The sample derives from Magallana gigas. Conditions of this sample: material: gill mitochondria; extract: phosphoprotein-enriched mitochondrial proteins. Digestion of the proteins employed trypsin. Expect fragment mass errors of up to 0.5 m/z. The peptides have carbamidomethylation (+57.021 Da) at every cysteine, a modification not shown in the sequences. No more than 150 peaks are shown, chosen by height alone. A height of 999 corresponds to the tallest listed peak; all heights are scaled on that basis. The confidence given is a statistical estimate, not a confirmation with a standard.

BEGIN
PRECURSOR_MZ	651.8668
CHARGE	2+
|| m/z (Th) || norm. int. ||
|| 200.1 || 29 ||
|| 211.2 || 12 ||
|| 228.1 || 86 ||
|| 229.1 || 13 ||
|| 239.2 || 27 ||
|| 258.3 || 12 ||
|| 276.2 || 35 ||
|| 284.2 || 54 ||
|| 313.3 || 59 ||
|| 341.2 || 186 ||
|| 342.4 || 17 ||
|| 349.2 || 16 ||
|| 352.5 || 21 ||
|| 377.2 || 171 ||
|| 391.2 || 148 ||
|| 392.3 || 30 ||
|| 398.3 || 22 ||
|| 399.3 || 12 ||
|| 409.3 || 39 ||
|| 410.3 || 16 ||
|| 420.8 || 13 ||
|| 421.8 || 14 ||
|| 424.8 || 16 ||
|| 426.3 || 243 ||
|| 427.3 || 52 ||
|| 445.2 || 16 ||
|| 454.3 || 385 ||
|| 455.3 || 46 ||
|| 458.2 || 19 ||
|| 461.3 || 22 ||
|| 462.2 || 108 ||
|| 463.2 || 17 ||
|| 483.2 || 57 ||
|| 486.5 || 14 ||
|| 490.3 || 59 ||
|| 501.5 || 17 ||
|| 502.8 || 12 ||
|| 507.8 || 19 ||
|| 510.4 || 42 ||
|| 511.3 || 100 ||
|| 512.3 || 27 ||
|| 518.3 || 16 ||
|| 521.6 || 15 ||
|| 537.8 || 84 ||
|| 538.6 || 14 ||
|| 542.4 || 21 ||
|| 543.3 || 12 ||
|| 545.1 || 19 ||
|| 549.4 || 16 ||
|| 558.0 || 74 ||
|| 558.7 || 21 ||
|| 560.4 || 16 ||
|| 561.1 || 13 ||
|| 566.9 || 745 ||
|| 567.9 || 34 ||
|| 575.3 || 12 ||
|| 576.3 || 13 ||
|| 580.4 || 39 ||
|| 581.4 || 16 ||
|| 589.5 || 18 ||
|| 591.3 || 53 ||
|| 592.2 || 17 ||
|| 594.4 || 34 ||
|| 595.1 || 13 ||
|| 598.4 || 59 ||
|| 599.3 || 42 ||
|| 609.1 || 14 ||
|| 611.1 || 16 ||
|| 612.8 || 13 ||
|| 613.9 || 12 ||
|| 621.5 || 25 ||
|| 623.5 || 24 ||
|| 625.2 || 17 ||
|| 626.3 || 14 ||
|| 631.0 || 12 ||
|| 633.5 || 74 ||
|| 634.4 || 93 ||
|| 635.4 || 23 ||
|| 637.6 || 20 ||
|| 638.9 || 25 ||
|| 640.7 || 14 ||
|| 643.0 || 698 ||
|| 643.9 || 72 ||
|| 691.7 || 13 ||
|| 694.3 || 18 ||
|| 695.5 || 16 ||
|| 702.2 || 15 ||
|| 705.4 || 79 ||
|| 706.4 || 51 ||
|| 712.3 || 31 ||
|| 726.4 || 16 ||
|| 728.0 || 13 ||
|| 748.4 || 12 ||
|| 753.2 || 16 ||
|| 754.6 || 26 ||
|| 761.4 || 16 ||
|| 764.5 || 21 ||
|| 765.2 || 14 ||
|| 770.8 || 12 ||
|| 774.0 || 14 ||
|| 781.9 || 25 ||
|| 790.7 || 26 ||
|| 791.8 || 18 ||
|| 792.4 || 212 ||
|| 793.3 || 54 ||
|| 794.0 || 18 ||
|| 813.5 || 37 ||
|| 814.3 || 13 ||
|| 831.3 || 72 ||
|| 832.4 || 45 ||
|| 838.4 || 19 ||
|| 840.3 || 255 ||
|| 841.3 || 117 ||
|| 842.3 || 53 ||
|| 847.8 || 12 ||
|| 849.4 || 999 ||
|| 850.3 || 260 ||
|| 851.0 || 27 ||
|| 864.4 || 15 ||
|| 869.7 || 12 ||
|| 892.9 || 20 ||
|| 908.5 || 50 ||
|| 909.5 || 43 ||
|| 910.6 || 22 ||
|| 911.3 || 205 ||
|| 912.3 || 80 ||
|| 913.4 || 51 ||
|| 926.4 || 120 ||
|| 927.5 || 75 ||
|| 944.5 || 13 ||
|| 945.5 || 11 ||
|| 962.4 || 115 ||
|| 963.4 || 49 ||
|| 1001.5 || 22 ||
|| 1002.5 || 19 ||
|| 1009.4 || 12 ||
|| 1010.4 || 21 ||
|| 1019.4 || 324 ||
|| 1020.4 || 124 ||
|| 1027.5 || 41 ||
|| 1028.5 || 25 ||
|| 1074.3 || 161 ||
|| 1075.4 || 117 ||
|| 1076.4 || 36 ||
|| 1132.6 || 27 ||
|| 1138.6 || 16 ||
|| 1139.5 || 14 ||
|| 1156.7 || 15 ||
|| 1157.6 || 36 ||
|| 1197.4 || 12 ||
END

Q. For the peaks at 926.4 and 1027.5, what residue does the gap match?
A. The gap comes to 101.1. The residue that fits is threonine (T), residue mass 101.0.

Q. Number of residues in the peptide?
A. 13 residues in total.

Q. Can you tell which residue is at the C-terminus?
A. The residue is lysine (K).

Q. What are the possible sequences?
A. GIIGLGSNTLTEK
Estimated confidence: high, 99%
Other possibilities: n/a

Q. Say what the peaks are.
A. 276.2 y(2); 284.2 b(3); 313.3 a(4); 341.2 b(4); 377.2 y(3); 426.3 a(5); 454.3 b(5); 455.3 b(5) iso1; 490.3 y(4); 511.3 b(6); 512.3 b(6) iso1; 566.9 y(11)++; 580.4 b(7)-H2O; 581.4 b(7)-H2O iso1; 591.3 y(5); 592.2 y(5) iso1; 598.4 b(7); 643.0 parent-H2O++; 705.4 y(6); 712.3 b(8); 792.4 y(7); 793.3 y(7) iso1; 813.5 b(9); 814.3 b(9) iso1; 831.3 y(8)-H2O; 849.4 y(8); 850.3 y(8) iso1; 908.5 b(10)-H2O; 926.4 b(10); 927.5 b(10) iso1; 962.4 y(9); 963.4 y(9) iso1; 1001.5 y(10)-H2O; 1019.4 y(10); 1020.4 y(10) iso1; 1027.5 b(11); 1028.5 b(11) iso1; 1132.6 y(11)

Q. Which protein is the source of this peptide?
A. Guanylate cyclase (A0A8W8KCE0), residues 556 to 568.

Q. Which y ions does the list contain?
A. y2, y3, y4, y5, y6, y7, y8, y9, y10 and y11.